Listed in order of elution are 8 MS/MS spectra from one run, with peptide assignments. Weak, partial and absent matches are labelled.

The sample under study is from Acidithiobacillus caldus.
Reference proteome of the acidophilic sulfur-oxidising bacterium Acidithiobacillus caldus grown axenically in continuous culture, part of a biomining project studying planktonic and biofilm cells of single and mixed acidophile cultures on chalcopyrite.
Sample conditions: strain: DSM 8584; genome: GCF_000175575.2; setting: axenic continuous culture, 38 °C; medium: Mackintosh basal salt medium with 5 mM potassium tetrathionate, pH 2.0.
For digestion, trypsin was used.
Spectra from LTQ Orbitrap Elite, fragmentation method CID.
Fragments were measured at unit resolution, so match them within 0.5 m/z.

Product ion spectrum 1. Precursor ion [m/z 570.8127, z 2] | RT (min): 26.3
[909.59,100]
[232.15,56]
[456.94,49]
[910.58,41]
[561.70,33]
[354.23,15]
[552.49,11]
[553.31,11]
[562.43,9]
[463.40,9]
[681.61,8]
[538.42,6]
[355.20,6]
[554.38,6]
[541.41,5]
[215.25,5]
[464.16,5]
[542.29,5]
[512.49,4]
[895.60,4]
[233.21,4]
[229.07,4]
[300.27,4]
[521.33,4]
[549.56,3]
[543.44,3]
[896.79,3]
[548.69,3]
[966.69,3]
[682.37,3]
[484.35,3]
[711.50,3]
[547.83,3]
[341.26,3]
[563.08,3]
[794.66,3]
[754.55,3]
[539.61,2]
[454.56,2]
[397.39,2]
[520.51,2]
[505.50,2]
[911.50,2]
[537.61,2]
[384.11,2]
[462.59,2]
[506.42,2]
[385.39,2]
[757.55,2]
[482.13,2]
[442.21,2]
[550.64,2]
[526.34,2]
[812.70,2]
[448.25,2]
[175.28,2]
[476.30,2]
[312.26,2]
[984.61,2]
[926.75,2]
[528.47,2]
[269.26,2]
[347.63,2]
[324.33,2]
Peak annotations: b9 = 909.59, y2 = 232.15, y9^2 = 456.94, b9 iso1 = 910.58, prec-H2O^2 = 561.70, b5-NH3 = 552.49, a5 = 541.41, y2-NH3 = 215.25, y9-NH3 = 895.60, b2 = 229.07, b3 = 300.27, y10^2 = 521.33, b10 = 966.69, b8 = 794.66, a4 = 385.39
ID: VEALRPGADGR
Confidence in the match: 0.65
Other possibilities: other [0.35]
Measured neutral mass: 1139.611 Da

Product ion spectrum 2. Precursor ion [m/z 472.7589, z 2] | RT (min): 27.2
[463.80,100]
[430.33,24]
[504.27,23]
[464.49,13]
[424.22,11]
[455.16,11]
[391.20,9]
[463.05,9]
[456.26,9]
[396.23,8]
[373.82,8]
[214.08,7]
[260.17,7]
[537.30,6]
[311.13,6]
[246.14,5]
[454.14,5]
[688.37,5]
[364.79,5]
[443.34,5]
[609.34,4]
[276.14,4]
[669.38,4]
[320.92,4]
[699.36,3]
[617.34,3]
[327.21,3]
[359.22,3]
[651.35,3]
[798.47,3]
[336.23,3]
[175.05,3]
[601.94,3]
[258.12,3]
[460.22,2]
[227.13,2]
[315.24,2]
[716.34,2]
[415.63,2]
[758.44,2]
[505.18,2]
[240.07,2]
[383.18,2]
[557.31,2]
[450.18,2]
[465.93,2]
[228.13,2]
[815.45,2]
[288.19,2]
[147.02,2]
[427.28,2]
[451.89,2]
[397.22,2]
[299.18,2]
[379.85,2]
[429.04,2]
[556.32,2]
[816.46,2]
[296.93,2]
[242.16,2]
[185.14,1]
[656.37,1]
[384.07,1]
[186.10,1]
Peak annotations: prec-H2O^2 = 463.80, y4 = 504.27, b4-NH3 = 424.22, y3 = 391.20, b5-NH3 = 537.30, b3-NH3 = 311.13, y6 = 688.37, y2 = 276.14, b6 = 669.38, y5 = 617.34, b6-H2O = 651.35, y2-H2O = 258.12, y4 iso1 = 505.18, b2-NH3 = 240.07
ID: QQAIIDEK
Confidence in the match: 0.98
Elemental formula: C40H69N11O15; Calculated mass: 943.4975 Da; Error: +6.1 ppm; Share of listed intensity explained: 48%; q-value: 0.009; Protein match: Thioredoxin reductase (BAE27_05710, A0A1E7YNZ8); Protein positions: 4-11; Measured neutral mass: 943.503 Da

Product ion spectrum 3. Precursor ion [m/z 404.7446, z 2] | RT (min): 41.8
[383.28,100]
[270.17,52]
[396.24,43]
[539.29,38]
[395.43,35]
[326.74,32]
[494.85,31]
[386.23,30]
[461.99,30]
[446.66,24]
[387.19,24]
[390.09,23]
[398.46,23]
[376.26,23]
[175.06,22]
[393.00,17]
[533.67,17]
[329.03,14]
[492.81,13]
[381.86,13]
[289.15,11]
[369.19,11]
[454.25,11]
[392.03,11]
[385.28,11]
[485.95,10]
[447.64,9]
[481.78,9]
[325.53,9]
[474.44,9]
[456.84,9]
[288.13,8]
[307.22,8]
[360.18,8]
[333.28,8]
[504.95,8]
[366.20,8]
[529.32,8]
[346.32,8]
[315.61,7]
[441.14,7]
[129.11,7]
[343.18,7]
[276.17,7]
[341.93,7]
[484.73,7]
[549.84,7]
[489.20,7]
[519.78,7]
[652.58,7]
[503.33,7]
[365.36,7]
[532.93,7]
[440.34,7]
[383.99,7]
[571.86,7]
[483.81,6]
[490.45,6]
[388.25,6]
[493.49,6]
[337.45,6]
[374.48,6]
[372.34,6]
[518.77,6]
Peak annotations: no assignments
ID: none found
Measured neutral mass: 807.475 Da

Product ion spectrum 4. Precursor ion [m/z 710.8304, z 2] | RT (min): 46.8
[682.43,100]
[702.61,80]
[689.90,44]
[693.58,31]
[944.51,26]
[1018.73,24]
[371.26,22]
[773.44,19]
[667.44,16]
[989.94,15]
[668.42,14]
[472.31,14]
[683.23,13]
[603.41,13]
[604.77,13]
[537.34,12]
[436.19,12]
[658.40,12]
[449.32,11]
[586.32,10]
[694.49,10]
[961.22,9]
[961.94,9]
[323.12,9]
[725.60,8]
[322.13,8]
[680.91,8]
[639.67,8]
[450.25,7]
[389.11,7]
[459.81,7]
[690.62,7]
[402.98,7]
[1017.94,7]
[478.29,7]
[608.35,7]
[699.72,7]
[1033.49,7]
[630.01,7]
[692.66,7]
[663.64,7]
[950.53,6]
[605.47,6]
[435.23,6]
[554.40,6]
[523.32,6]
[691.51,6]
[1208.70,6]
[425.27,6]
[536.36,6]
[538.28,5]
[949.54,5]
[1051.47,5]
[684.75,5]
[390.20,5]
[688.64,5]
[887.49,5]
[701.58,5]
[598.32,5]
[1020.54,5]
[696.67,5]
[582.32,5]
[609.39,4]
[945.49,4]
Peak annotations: no assignments
ID: no reliable match
Measured neutral mass: 1419.646 Da

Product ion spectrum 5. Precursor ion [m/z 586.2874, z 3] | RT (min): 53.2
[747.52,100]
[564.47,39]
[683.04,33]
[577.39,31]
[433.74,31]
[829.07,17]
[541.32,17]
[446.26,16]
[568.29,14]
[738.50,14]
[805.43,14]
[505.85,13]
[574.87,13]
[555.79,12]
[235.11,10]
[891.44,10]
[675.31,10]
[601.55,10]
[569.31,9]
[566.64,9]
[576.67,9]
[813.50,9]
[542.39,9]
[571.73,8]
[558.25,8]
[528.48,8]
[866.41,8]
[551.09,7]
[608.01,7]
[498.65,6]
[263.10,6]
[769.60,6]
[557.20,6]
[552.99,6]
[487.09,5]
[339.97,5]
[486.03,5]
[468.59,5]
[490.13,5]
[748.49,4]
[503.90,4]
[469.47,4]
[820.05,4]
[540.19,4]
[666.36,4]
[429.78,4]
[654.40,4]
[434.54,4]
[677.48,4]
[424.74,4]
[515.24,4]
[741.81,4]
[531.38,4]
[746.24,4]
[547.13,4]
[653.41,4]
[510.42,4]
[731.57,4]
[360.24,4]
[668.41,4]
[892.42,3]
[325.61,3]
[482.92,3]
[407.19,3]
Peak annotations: b7^2 = 433.74, y7^2 = 446.26, y7 = 891.44, y11^2 = 675.31, b7 = 866.41, y8^2 = 503.90, b11^2 = 677.48, b12^2 = 741.81, y7 iso1 = 892.42
ID: HRNELTDPGWFEQK
Confidence in the match: 0.95
Elemental formula: C78H113N23O24; Calculated mass: 1755.8329 Da; Error: +4.3 ppm; Share of listed intensity explained: 14%; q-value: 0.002; Protein match: Alpha-glucan phosphorylase (BAE27_13410, A0A1E7YJX5); Protein positions: 84-97; Measured neutral mass: 1755.840 Da

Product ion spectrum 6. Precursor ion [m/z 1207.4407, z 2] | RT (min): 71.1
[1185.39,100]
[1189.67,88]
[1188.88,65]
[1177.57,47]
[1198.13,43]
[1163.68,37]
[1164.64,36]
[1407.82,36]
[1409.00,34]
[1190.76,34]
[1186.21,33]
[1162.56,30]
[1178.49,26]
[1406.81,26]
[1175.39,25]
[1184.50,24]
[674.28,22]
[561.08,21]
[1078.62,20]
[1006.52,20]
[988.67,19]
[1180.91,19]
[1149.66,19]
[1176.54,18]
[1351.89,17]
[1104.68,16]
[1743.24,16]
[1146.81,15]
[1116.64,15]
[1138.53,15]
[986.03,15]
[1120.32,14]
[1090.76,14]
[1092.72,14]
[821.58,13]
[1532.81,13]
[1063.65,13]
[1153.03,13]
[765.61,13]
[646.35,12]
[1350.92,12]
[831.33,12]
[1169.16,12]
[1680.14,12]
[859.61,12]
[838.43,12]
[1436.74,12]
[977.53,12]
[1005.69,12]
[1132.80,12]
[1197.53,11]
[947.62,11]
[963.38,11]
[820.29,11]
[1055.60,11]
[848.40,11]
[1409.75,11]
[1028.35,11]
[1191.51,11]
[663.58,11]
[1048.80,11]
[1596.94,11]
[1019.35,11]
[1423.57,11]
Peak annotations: no assignments
ID: none found
Measured neutral mass: 2412.867 Da

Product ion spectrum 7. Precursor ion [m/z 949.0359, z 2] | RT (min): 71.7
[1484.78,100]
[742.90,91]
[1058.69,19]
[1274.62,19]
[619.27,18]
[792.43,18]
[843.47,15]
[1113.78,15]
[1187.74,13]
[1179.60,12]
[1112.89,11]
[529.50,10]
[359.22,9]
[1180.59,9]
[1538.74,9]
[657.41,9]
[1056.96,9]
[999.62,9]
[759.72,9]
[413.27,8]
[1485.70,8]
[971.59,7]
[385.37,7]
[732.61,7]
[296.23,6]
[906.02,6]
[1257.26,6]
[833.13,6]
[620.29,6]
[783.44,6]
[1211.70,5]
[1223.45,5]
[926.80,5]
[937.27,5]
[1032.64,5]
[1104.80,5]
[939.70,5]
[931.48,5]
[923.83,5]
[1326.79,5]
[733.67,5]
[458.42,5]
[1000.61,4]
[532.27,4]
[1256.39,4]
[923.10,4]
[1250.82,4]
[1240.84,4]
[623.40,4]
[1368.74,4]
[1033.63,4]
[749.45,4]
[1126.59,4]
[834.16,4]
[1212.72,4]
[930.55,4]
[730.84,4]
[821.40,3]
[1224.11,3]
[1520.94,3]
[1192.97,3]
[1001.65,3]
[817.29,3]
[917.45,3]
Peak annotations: no assignments
ID: no confident match
Measured neutral mass: 1896.057 Da

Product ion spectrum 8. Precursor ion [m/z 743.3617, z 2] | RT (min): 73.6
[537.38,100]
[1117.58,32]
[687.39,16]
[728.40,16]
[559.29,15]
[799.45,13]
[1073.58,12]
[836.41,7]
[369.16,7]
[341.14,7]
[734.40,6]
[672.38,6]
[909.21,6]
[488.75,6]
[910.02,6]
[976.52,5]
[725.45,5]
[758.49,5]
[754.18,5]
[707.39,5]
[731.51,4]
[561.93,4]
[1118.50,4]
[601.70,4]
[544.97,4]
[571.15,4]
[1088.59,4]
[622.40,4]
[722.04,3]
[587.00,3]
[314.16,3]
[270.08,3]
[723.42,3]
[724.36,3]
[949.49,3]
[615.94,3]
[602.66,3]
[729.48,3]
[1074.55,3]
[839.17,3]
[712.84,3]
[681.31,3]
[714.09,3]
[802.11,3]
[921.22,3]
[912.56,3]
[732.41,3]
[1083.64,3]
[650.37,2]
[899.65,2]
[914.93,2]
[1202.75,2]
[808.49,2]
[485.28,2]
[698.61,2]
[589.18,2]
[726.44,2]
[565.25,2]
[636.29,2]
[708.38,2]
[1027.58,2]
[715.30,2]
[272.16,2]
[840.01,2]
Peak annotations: no assignments
ID: no confident match
Measured neutral mass: 1484.709 Da